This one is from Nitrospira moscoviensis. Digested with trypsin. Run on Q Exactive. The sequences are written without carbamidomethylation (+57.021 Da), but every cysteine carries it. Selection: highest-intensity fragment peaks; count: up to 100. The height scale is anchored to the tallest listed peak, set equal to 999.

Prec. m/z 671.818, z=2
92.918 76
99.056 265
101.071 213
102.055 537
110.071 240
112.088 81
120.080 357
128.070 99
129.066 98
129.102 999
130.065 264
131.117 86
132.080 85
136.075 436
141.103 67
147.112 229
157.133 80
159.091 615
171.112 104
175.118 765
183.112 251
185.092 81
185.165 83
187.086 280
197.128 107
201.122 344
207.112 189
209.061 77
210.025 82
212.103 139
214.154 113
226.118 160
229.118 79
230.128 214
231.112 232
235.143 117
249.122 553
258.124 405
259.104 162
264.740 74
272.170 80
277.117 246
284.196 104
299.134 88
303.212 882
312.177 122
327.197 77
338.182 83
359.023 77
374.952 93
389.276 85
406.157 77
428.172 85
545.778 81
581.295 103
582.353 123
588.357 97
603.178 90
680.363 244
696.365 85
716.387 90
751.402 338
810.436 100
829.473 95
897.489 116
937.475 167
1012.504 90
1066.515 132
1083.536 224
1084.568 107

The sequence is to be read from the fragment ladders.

At charge 2+, a precursor m/z of 671.818 gives a neutral mass of 1341.621 Da.

Beginning at water plus a proton (19.018), read the y ions from the C-terminus:
y1 175.118: +156.100 = R
y2 303.212: +128.094 = K
y4 581.295: +278.083 = a gap, perhaps D + Y, or M + M(+15.99)
y5 680.363: +99.068 = V
y6 751.402: +71.039 = A
y7 937.475: +186.073 = W
y8 1066.515: +129.040 = E
The gap from the last y ion to the whole peptide (MH+) is 276.11, which corresponds to a gap, perhaps E + F

b ladder from the N-terminus, baseline proton = 1.007:
b2 277.117: +276.110 = a gap, perhaps E + F
b3 406.157: +129.040 = E

The steps fix <gap 276.110>EWAV<gap 278.083>KR, where a mass stands for residues that they leave open.

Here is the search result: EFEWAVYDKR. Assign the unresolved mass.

276.110: EF, 276.111 by calculation
278.083: YD, 278.090 by calculation
The peptide's calculated mass is 1341.635 Da.

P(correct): 90%
What each peak is:
- 175.118: y1 +R
- 303.212: y2 +K
- 581.295: y4 +YD
- 680.363: y5 +V
- 751.402: y6 +A
- 937.475: y7 +W
- 1066.515: y8 +E
- 277.117: b2 +EF
- 406.157: b3 +E
- 259.104: b2-H2O
- 102.055: a1
- 249.122: a2
- 171.112: int(AV)
- 120.080: F immonium
- 136.075: Y immonium
- 159.091: W immonium